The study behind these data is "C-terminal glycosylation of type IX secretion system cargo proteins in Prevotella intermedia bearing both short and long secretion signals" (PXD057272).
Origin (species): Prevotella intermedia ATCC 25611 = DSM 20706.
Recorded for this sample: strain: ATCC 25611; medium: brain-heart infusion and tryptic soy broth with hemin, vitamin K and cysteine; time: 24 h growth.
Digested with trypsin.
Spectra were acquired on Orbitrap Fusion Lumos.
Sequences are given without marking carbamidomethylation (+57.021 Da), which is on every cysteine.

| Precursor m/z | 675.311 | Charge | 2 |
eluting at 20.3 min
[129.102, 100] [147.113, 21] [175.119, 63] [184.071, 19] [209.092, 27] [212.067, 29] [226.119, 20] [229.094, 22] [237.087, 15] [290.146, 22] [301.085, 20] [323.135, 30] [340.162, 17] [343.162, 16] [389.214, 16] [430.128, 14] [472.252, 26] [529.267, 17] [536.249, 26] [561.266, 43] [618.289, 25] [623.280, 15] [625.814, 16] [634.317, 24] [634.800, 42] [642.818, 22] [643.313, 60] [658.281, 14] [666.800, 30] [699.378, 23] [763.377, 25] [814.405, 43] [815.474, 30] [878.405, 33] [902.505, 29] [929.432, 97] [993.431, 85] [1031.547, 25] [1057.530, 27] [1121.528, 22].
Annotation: 175.119 [y1 +R], 290.146 [y2 +D], 389.214 [y3 +V], 536.249 [y4 +M[Oxidation]], 763.377 [y6 +NI], 878.405 [y7 +D], 993.431 [y8 +D], 1121.528 [y9 +K], 561.266 [y9++], 618.289 [y10++ +N], 229.094 [b2 +NN], 472.252 [y4-CH4SO], 699.378 [y6-CH4SO], 814.405 [y7-CH4SO], 929.432 [y8-CH4SO], 1057.530 [y9-CH4SO], 529.267 [y9-CH4SO++], 212.067 [b2-NH3], 340.162 [b3-NH3], 643.313 [precursor-CH4SO++], 666.800 [precursor-NH3++], 343.162 [internal DNI]
Proposed peptide: NNKDDNIM[Oxidation]VDR
Confidence: very high, 99%
Close rivals: nothing close
Formula: C52H88N18O22S
Intensity explained: 61%
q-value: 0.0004
Peptide ends: one end was not made by the enzyme